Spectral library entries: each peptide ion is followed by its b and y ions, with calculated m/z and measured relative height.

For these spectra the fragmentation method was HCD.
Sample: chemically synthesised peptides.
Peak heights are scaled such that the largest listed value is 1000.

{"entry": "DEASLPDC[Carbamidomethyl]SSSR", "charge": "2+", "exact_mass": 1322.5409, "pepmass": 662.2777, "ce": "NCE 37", "mz": [1079.479, 1008.441, 921.409, 808.325, 711.273, 596.246, 461.208, 436.215, 404.666, 403.146, 349.183, 316.114, 262.151, 245.077, 175.119], "y": [67, 153, 97, 1000, 88, 334, 6, 32, 100, 65, 17, 153, 17, 562, 43], "ion": ["y10", "y9", "y8", "y7", "y6", "y5", "y8++", "y4", "y7++", "b4", "y3", "b3", "y2", "b2", "y1"]}

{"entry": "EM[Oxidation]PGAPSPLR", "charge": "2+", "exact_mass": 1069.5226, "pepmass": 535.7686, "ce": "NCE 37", "mz": [794.452, 697.399, 640.378, 569.341, 502.197, 472.288, 471.247, 431.159, 397.730, 385.256, 374.138, 320.692, 288.203, 285.174, 277.085, 175.119], "y": [1000, 230, 89, 577, 4, 36, 2, 5, 106, 55, 2, 7, 5, 38, 100, 82], "ion": ["y8", "y7", "y6", "y5", "b5", "y4", "y9++", "b4", "y8++", "y3", "b3", "y6++", "y2", "y5++", "b2", "y1"]}

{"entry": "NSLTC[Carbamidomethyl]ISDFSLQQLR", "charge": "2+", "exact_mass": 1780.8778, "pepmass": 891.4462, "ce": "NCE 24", "mz": [1467.726, 1366.678, 1206.648, 1093.564, 1006.532, 790.909, 744.436, 734.367, 689.329, 683.843, 657.404, 576.245, 544.320, 416.262, 416.214, 315.166, 288.203, 202.082, 175.119], "y": [425, 385, 300, 1000, 267, 71, 176, 93, 132, 84, 70, 71, 175, 168, 219, 256, 122, 78, 86], "ion": ["y12", "y11", "y10", "y9", "y8", "y13++", "y6", "y12++", "b6", "y11++", "y5", "b5", "y4", "y3", "b4", "b3", "y2", "b2", "y1"]}

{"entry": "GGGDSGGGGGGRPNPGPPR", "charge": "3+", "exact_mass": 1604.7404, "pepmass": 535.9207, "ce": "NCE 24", "mz": [746.356, 717.845, 660.332, 616.816, 588.305, 559.794, 531.284, 502.773, 474.262, 431.152, 374.131, 287.099, 272.172, 175.119, 172.072, 115.050], "y": [91, 117, 600, 1000, 484, 347, 187, 73, 53, 52, 170, 149, 96, 41, 86, 52], "ion": ["y17++", "y16++", "y15++", "y14++", "y13++", "y12++", "y11++", "y10++", "y9++", "b6", "b5", "b4", "y2", "y1", "b3", "b2"]}

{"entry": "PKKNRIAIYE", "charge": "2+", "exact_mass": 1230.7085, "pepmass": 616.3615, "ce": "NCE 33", "mz": [1134.663, 1084.663, 1006.568, 921.599, 878.473, 808.515, 764.430, 737.478, 624.394, 567.835, 542.835, 503.788, 468.293, 461.303, 424.208, 404.761, 369.243, 354.250, 312.701, 311.124, 226.155, 148.060], "y": [144, 58, 790, 409, 287, 244, 36, 57, 73, 337, 776, 102, 19, 1000, 36, 542, 38, 29, 22, 844, 433, 218], "ion": ["y9", "b9", "y8", "b8", "y7", "b7", "y6", "b6", "b5", "y9++", "b9++", "y8++", "b4", "b8++", "y3", "b7++", "b6++", "b3", "b5++", "y2", "b2", "y1"]}

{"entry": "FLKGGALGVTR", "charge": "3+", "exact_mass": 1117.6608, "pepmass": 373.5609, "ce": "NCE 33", "mz": [858.516, 744.440, 730.421, 687.419, 673.399, 616.378, 574.335, 545.341, 503.298, 446.276, 432.257, 429.761, 422.258, 389.255, 375.235, 287.671, 276.167, 273.174, 261.160, 216.632, 188.121, 175.119], "y": [2, 10, 97, 4, 15, 6, 175, 57, 49, 6, 1000, 40, 2, 4, 136, 4, 349, 8, 28, 2, 13, 203], "ion": ["y9", "b8", "y8", "b7", "y7", "y6", "b6", "y5", "b5", "b4", "y4", "y9++", "b9++", "b3", "y3", "b6++", "y2", "y5++", "b2", "y4++", "y3++", "y1"]}

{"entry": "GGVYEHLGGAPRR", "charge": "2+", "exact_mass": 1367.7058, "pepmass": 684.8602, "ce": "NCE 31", "mz": [1194.601, 992.538, 941.448, 870.410, 863.496, 813.389, 756.367, 726.437, 643.283, 627.839, 613.353, 597.804, 578.305, 556.331, 506.225, 499.310, 496.773, 432.252, 428.273, 377.182, 214.119, 175.119], "y": [408, 55, 170, 83, 188, 98, 430, 317, 380, 64, 487, 43, 280, 86, 60, 51, 198, 1000, 131, 64, 223, 972], "ion": ["b12", "y9", "b10", "b9", "y8", "b8", "b7", "y7", "b6", "y11++", "y6", "b12++", "y10++", "y5", "b5", "y4", "y9++", "y8++", "y3", "b4", "b3", "y1"]}

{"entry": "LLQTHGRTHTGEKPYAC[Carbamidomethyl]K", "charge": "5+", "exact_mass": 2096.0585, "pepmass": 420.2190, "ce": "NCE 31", "mz": [952.456, 821.399, 766.392, 752.870, 646.309, 638.297, 624.304, 595.785, 581.618, 547.935, 541.244, 527.255, 502.249, 476.731, 383.699, 378.181, 319.652, 307.143, 227.175, 147.113], "y": [44, 37, 39, 181, 33, 734, 172, 62, 1000, 530, 432, 202, 363, 108, 62, 393, 897, 369, 121, 237], "ion": ["y8", "y14++", "y6", "y13++", "y11++", "y5", "y16+++", "y10++", "y15+++", "y14+++", "y4", "y9++", "y13+++", "y8++", "y6++", "y3", "y5++", "y2", "b2", "y1"]}

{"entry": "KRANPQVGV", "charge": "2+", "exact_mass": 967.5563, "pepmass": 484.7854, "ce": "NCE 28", "mz": [851.485, 794.463, 695.395, 567.336, 499.287, 470.283, 426.246, 397.735, 348.201, 274.176, 175.108, 118.086], "y": [98, 244, 712, 53, 106, 288, 311, 1000, 676, 181, 284, 92], "ion": ["b8", "b7", "b6", "b5", "y5", "b4", "b8++", "b7++", "b6++", "y3", "y2", "y1"]}

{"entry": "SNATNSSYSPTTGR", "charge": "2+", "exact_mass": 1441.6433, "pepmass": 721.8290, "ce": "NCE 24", "mz": [1241.576, 1211.517, 1170.539, 1110.470, 1069.491, 1009.422, 955.448, 912.369, 868.416, 825.337, 781.384, 678.313, 662.274, 621.291, 618.321, 585.773, 575.242, 535.249, 531.289, 488.210, 434.236, 391.196, 374.167, 333.188, 273.119, 232.140, 202.082, 175.119], "y": [130, 16, 462, 11, 706, 4, 746, 84, 748, 73, 677, 34, 60, 182, 1000, 99, 161, 26, 988, 130, 39, 4, 346, 96, 520, 147, 535, 32], "ion": ["y12", "b12", "y11", "b11", "y10", "b10", "y9", "b9", "y8", "b8", "y7", "y13++", "b7", "y12++", "y6", "y11++", "b6", "y10++", "y5", "b5", "y4", "y7++", "b4", "y3", "b3", "y2", "b2", "y1"]}

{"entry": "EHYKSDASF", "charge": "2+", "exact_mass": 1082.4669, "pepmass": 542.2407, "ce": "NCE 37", "mz": [918.395, 831.363, 817.373, 760.326, 654.309, 645.299, 558.267, 477.719, 459.701, 430.172, 380.667, 267.109, 253.118, 166.086], "y": [56, 55, 143, 61, 104, 57, 29, 74, 31, 374, 40, 745, 476, 1000], "ion": ["b8", "b7", "y7", "b6", "y6", "b5", "b4", "y8++", "b8++", "b3", "b6++", "b2", "y2", "y1"]}

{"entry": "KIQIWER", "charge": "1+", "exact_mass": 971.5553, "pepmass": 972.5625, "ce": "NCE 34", "mz": [798.451, 731.383, 669.408, 603.325, 490.241, 483.329, 370.245, 304.162, 175.119], "y": [298, 63, 262, 195, 202, 446, 415, 134, 1000], "ion": ["b6", "y5", "b5", "y4", "y3", "b4", "b3", "y2", "y1"]}

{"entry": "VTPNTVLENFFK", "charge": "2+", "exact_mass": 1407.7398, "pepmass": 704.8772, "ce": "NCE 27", "mz": [1208.631, 1111.578, 997.535, 896.488, 797.419, 684.335, 655.343, 604.819, 555.293, 441.250, 412.219, 294.181, 201.123, 147.113], "y": [210, 55, 90, 53, 118, 51, 53, 1000, 31, 18, 20, 32, 91, 49], "ion": ["y10", "y9", "y8", "y7", "y6", "y5", "y11++", "y10++", "y4", "y3", "b4", "y2", "b2", "y1"]}

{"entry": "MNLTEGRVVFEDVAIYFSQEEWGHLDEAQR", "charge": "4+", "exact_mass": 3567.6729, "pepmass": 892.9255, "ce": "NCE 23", "mz": [1561.768, 1490.731, 1391.662, 1285.085, 1276.635, 1240.571, 1147.030, 1146.551, 1111.528, 1108.537, 1089.516, 1089.508, 1070.842, 1039.982, 1004.463, 1000.524, 992.995, 947.921, 925.449, 919.461, 901.456, 868.427, 866.390, 837.930, 792.856, 781.388, 749.339, 745.869, 731.368, 696.335, 685.310, 669.978, 638.821, 632.283, 620.789, 618.284, 574.300, 556.268, 503.257, 500.766, 460.222, 401.697, 374.215, 359.175, 303.178, 246.091, 175.119], "y": [96, 40, 126, 69, 50, 48, 95, 107, 50, 259, 51, 51, 147, 664, 655, 179, 37, 1000, 107, 72, 80, 91, 768, 93, 484, 360, 49, 291, 125, 549, 66, 61, 45, 52, 25, 73, 56, 30, 60, 35, 47, 34, 28, 66, 25, 240, 96], "ion": ["b14", "b13", "b12", "y21++", "b11", "y10", "y19++", "y29+++", "y9", "y28+++", "y18++", "b28+++", "y27+++", "y17++", "y16++", "b9", "b17++", "y15++", "y8", "b16++", "b8", "y7", "y14++", "b15++", "y13++", "b14++", "y12++", "b13++", "y6", "b12++", "y11++", "y16+++", "b11++", "y15+++", "y10++", "y5", "b10++", "y9++", "y4", "b9++", "b4", "b7++", "y3", "b3", "y2", "b2", "y1"]}